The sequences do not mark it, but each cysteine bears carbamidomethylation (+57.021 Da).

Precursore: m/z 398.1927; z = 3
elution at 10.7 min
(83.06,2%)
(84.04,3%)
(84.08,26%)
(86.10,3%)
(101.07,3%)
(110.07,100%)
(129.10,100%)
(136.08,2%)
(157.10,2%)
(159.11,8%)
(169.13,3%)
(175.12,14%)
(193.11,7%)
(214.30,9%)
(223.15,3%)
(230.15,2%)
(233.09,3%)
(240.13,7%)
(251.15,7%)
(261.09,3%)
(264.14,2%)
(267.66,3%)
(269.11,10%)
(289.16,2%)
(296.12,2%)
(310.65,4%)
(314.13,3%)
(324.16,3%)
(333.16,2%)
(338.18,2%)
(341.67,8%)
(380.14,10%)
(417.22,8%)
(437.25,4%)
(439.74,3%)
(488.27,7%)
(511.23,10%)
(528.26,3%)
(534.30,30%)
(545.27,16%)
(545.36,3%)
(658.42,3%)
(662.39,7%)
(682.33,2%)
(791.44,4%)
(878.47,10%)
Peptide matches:
  HMELHQQNR	99%
Modifications: none | Chemical formula: C48H77N19O15S | Calculated mass: 1191.5567 Da | Explained intensity: 45% | Bonds covered: 7 of 8 | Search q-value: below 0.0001 | Neutral mass: 1191.556 Da
Fragment assignments: 84.04 imm E-H2O, 86.10 imm L/I, 101.07 imm Q, 110.07 imm H, 175.12 y1, 223.15 internal LH-CO, 233.09 internal ME-CO, 251.15 internal LH, 261.09 internal ME, 269.11 b2, 289.16 y2, 333.16 y5-NH3++, 341.67 y5++, 380.14 b3-H2O, 417.22 y3, 511.23 b4, 528.26 y8++, 545.27 y4, 682.33 y5
Further peaks fit a co-eluting peptide: SKPSEKPVYR [z=3] - 338.18 y2, 437.25 y3, 534.30 y4, 662.39 y5, 791.44 y6, 878.47 y7

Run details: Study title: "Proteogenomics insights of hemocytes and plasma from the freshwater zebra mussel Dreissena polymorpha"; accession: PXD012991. Source organism: Dreissena polymorpha. Protease for the digest: trypsin. The spectra were recorded on Q Exactive.